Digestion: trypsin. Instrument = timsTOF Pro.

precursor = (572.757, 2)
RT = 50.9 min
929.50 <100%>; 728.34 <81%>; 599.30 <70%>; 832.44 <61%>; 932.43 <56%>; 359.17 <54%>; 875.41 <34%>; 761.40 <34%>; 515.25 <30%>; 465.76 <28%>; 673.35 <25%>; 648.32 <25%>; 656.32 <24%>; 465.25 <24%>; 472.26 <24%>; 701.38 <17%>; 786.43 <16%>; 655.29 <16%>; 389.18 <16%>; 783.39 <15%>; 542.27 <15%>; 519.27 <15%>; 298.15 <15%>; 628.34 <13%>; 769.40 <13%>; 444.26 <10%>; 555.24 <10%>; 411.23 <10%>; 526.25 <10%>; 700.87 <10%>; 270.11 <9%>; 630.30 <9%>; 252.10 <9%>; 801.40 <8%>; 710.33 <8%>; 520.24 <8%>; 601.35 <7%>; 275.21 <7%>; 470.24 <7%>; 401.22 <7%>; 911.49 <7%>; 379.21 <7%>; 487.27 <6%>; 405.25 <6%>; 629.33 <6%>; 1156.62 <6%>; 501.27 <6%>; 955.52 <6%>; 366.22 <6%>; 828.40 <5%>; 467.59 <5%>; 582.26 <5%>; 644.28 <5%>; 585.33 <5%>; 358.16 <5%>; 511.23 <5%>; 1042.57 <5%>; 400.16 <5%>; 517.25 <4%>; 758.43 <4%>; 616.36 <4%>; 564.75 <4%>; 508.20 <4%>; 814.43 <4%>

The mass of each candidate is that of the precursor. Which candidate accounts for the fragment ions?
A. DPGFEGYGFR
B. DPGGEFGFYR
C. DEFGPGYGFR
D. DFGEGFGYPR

DPGFEGYGFR, labeled A. How many b and y ions match? 8 for A, 5 for B, 4 for C and 1 for D.

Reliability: 99%
Ions assigned:
379.21  y3+
542.27  y4+
599.30  y5+
728.34  y6+
875.41  y7+
932.43  y8+
515.25  y9++
270.11  b3+
582.26  y5-NH3+
710.33  y6-H2O+
252.10  b3-H2O+